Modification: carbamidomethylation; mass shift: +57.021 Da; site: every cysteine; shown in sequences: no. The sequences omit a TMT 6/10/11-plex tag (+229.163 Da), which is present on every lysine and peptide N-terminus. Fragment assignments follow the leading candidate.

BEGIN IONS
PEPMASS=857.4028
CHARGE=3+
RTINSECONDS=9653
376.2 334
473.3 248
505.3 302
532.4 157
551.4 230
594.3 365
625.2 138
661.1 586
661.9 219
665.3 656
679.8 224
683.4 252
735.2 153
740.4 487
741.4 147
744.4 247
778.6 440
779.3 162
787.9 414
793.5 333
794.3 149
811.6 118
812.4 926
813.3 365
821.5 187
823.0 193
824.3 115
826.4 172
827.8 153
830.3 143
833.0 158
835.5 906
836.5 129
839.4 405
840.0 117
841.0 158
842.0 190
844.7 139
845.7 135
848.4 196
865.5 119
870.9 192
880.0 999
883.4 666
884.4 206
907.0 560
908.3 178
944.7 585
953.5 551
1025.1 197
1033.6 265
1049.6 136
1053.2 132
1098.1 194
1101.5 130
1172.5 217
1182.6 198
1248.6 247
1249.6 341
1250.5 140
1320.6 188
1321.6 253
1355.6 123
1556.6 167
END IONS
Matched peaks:
376.2: y1+
505.3: y2+
665.3: y3+
812.4: y4+
883.4: y5+
594.3: b3+
865.5: b6+
1172.5: b8+
679.8: b10++
744.4: b11++
787.9: b12++
880.0: b14++
953.5: b15++
1033.6: b16++
1098.1: b17++
848.4: b6-NH3+
1556.6: b12-H2O+
835.5: b13-H2O++
870.9: b14-H2O++
813.3: y4+ isotope
884.4: y5+ isotope
Proposed sequence: YSNPSSCFGEESLAFCEK
How sure: secure, 99%
Modified residues: only the fixed ones
Chemical formula: C106[13C]8H170N24[15N]2O37S2
Monoisotopic mass: 2569.1871 Da
Error: -0.2 ppm
Matched intensity: 47%
Taxon: Mus musculus
Precursor neutral mass: 2569.187 Da
Residues whose order the peaks leave open: Y1-N3, P4-S6, C7-F8, G9-E10

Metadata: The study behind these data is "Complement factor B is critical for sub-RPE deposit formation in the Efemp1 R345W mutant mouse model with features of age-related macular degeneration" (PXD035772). Sample species: Mus musculus. The enzyme used for digestion was trypsin. Instrument and fragmentation method: Orbitrap Fusion Lumos, CID. Fragment masses are of low resolution, good to about 0.5 m/z.